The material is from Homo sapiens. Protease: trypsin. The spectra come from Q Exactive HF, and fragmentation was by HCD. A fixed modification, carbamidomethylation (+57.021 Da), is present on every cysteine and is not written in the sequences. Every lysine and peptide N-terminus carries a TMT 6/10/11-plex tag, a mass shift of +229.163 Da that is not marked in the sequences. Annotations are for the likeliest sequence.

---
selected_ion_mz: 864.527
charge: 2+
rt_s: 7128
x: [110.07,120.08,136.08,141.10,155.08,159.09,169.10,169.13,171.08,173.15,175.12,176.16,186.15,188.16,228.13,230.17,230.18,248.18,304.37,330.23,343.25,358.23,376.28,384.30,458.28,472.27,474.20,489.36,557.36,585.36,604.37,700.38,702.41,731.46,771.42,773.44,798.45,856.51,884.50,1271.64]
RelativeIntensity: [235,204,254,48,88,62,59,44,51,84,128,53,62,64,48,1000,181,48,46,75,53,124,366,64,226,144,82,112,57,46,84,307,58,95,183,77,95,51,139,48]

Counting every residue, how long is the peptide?
Length: 11 residues.

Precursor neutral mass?
That works out to 1727.039 Da: (m/z − 1.00728) × 2.

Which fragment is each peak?
376.28 y1
489.36 y2
731.46 y4
358.23 b1
472.27 b2
585.36 b3
700.38 b4
771.42 b5
884.50 b6
330.23 a1
557.36 a3
856.51 a6
230.17 cleaved tag

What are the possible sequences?
QNLDALLNQLK
Estimated confidence: 0.99
Alternative assignments: nothing close